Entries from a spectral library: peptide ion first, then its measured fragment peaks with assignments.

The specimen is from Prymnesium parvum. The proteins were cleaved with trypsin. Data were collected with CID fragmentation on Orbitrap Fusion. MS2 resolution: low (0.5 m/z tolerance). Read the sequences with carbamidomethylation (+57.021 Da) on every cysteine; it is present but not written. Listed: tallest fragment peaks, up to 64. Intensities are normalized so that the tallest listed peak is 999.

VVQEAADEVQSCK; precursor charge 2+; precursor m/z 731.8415
307.31 [197] y2
327.24 [190] b3
330.08 [326]
359.08 [241]
369.39 [226]
394.17 [631] y3
395.18 [309]
401.25 [258]
455.22 [163]
457.23 [211]
473.24 [321]
497.21 [171]
499.28 [210] a5
504.14 [514]
510.77 [170]
522.20 [861] y4
523.27 [261] y4 isotope
527.30 [338] b5
586.27 [350]
598.29 [536] b6
599.32 [242] b6 isotope
617.40 [418]
621.44 [183] y5
622.25 [262]
623.40 [164]
624.32 [240]
624.67 [198]
633.17 [999] y11++
633.84 [464]
646.19 [241]
696.32 [298] b7-NH3
700.36 [268]
701.32 [307]
708.36 [354]
710.45 [393]
714.39 [666]
715.32 [806]
715.80 [337]
723.23 [325] prec-H2O++
723.72 [939]
724.39 [208]
750.43 [184] y6
842.34 [300] b8
843.09 [173]
843.51 [278]
865.32 [289]
865.65 [342] y7
866.42 [524]
936.12 [234]
936.50 [383] y8
937.42 [636]
941.59 [352] b9
942.46 [497]
943.00 [166]
943.45 [352]
1008.71 [370]
1009.47 [178]
1020.62 [360]
1069.52 [186] b10
1070.48 [425]
1082.91 [178]
1137.52 [336]
1139.68 [298] b11-NH3
1317.73 [291]
Probability correct: 0.99

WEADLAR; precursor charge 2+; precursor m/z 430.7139
159.07 [73]
173.11 [160]
175.12 [69] y1
185.14 [155]
201.14 [351]
207.08 [70]
216.09 [66]
222.67 [68]
223.21 [88]
227.03 [51]
229.07 [104]
246.15 [89] y2
249.12 [84]
267.16 [235]
272.09 [54]
277.07 [58]
283.70 [95]
288.05 [77] a2
295.17 [305]
316.11 [452] b2
343.17 [74]
358.14 [59]
359.26 [90] y3 or a3
387.08 [94] b3
394.71 [88]
404.23 [84]
406.11 [60]
408.83 [74]
412.25 [121]
412.74 [64]
413.30 [185]
420.04 [69]
421.20 [444]
421.68 [338]
422.14 [999] prec-H2O++
424.21 [133]
424.57 [73]
457.30 [58] y4-NH3
460.11 [60]
474.23 [76]
485.17 [87]
499.39 [190]
502.33 [99] b4
516.23 [72]
528.29 [117] y5-NH3
531.40 [61]
533.24 [71]
540.31 [55]
544.24 [74]
544.78 [181]
545.33 [911] y5
547.54 [53]
553.27 [69]
566.30 [598]
584.39 [121]
631.33 [148]
632.46 [123]
646.34 [82]
647.46 [122]
660.37 [401]
674.31 [105] y6
675.26 [55] y6 isotope
728.47 [51]
729.42 [90]
Probability correct: 0.99

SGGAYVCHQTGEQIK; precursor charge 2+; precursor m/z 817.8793
274.23 [170]
311.25 [111]
328.02 [104]
351.92 [122]
355.07 [225]
357.27 [107]
405.33 [175]
436.19 [164] b5
511.14 [109]
516.28 [170]
554.30 [150]
574.52 [207] y5
589.04 [127]
600.31 [148] y10++
653.39 [158]
667.18 [135]
671.26 [111]
673.37 [142]
675.48 [276] y6
681.81 [203]
686.19 [126]
688.43 [231]
689.46 [167]
693.27 [129]
715.44 [141]
717.21 [137]
731.05 [104]
733.57 [169]
751.04 [208]
752.98 [283]
753.42 [752]
755.51 [226]
756.95 [162]
763.50 [147]
769.71 [216]
773.37 [160]
782.32 [189]
788.23 [113]
791.43 [165]
792.33 [190]
793.27 [191]
796.88 [118]
798.01 [178]
799.31 [999]
799.76 [546]
800.12 [174]
800.60 [259]
806.24 [140]
808.93 [585] prec-H2O++
841.33 [105]
843.00 [103]
863.47 [113]
864.58 [259]
940.48 [282] y8
946.43 [135]
966.40 [119]
1044.44 [102] b10-NH3
1056.37 [112]
1083.42 [117]
1100.48 [321] y9
1199.57 [153] y10
1247.35 [136]
1251.31 [113]
1251.63 [131]
Probability correct: 0.99